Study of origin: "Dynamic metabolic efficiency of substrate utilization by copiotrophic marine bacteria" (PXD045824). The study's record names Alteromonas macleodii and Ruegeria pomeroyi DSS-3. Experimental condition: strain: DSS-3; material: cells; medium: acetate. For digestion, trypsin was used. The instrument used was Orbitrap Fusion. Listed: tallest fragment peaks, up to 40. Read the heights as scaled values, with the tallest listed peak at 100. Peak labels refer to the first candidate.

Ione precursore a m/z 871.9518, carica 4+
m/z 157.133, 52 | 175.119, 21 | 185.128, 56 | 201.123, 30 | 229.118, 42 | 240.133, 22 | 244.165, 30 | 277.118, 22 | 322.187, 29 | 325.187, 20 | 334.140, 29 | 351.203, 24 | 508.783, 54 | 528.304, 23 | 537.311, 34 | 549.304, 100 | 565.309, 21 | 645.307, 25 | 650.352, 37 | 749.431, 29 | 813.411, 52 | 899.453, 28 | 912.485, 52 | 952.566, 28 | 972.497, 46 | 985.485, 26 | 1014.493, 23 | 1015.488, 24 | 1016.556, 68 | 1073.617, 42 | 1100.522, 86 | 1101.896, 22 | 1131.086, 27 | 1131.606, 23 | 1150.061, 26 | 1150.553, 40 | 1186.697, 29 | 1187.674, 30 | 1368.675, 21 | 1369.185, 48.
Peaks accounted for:
157.13  a2
185.13  b2
325.19  int(PLN)
351.20  y3
528.30  b10-H2O++
537.31  b10++
549.30  y5
650.35  y6
749.43  b7
813.41  y7
899.45  y16++
912.49  y8
1014.49  y18++
1073.62  b10
1100.52  y20++
1150.06  y21++
1150.55  y21++ 13C
1186.70  b11
Leading candidate: IATNVLHPLNIVGDTEGC[Carbamidomethyl]RLENGVVYTPTGFK
Probability correct: 90%
Modified residues: carbamidomethylation on C18 | Theoretical neutral mass: 3483.7820 Da | Mass error: -1.1 ppm | Share of listed intensity explained: 52% | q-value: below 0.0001 | Protein match: 3-methylmercaptopropionyl-CoA dehydrogenase (SPO2915, Q5LPD3) | Organism: Ruegeria pomeroyi